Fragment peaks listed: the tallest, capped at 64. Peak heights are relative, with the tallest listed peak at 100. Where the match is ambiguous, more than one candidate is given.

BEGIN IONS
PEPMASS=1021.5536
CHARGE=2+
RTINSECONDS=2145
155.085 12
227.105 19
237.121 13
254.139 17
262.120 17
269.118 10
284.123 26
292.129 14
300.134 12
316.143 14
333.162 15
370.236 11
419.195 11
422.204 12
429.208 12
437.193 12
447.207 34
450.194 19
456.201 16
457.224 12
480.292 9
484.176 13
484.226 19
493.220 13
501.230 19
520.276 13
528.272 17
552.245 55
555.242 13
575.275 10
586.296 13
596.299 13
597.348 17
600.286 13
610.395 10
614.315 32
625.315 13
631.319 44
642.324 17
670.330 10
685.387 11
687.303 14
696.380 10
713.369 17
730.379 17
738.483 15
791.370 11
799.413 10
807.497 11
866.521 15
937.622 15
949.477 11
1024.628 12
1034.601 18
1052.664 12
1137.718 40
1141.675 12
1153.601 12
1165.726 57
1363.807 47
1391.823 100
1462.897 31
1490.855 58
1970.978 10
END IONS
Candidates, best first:
- NRLLLQQVSLPEVPGEYS, good, 90%
Error: +4.0 ppm; Explained intensity: 37%; Backbone bonds with an ion: 8 of 17; Species: Bos taurus; Neutral mass: 2041.093 Da
Fragment matches: y2 269.118, y5 552.245, b5 610.395, b6 738.483, b7 866.521, b9 1052.664, b10 1165.726, b12 1391.823, b12^2+ 696.380, b13 1490.855, b2-NH3 254.139, b4-NH3 480.292, b9-H2O 1034.601, a10 1137.718, a13 1462.897

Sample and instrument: Organism(s): Homo sapiens. Sample conditions: run type: fraction series; strain: IHW09063; material: HLA-homozygous B lymphoblastoid cells; medium: RPMI with 15% fetal bovine serum and sodium pyruvate; extract: HLA-DQ-bound peptides (SPVL3 antibody affinity eluate); fraction: RP-HPLC fraction 24. Undigested sample; no protease applied. Measured on TripleTOF 5600.